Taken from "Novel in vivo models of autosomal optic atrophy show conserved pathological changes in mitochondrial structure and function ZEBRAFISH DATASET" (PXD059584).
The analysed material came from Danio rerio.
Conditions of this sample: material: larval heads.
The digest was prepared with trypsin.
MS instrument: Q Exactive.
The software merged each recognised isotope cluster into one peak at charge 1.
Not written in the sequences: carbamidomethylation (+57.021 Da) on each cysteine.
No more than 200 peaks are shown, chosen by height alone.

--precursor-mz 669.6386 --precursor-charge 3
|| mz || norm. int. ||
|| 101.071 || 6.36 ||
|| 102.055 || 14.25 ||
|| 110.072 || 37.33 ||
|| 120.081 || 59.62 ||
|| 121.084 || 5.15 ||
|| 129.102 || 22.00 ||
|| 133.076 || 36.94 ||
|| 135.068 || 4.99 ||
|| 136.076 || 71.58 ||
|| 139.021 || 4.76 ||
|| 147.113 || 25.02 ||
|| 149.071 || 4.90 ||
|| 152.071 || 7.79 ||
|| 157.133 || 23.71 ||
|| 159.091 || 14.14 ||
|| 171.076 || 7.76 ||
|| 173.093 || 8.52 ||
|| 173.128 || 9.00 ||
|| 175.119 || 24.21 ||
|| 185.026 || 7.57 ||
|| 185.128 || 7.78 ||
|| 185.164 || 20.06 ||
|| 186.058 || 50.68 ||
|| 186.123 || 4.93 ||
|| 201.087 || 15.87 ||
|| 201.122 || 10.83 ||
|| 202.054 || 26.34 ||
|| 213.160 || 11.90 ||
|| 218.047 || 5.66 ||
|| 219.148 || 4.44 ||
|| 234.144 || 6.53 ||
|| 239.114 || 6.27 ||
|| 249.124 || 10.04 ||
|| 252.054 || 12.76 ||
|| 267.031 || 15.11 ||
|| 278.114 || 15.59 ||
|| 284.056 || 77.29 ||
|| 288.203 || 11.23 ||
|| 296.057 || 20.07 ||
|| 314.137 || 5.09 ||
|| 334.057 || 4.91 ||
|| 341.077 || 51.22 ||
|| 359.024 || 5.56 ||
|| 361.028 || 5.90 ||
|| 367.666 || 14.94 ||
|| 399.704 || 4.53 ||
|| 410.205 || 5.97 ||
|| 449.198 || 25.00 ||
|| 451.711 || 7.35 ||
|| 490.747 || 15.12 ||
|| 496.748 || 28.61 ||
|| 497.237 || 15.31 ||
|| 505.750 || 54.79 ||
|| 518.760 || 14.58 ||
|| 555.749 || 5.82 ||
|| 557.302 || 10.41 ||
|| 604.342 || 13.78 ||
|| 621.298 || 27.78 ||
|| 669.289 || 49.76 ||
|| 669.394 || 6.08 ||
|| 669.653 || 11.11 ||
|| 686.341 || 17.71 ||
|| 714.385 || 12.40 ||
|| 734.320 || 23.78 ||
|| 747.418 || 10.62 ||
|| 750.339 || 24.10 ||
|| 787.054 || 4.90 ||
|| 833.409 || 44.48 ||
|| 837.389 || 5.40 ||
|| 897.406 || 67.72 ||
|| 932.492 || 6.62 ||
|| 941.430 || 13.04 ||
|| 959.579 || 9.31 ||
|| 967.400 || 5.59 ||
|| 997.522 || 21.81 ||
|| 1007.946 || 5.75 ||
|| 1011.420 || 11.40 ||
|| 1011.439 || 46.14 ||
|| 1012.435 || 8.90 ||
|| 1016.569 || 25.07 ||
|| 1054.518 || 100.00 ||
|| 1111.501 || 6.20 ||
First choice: THHSAAEYNVFEGM(ox)ELR [99%]
Modified residues: oxidation on M14
Theoretical neutral mass: 2005.8952 Da
Mass error: -0.6 ppm
Matched intensity: 32%
Bonds covered: 9 of 16
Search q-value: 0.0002
From protein: Dihydropyrimidinase-related protein 3 (dpysl3, Q52PJ5)
Taxon: Danio rerio
Identified fragments: y1 (175.119), y2 (288.203), y5 (621.298), y6 (750.339), y7 (897.406), b2 (239.114), b7 (734.320), b7++ (367.666), b8++ (449.198), b9 (1011.420), b10++ (555.749), y5-CH4SO (557.302), y6-CH4SO (686.341), y7-CH4SO (833.409), E immonium (102.055), H immonium (110.072), F immonium (120.081), Y immonium (136.076), F immonium 13C (121.084)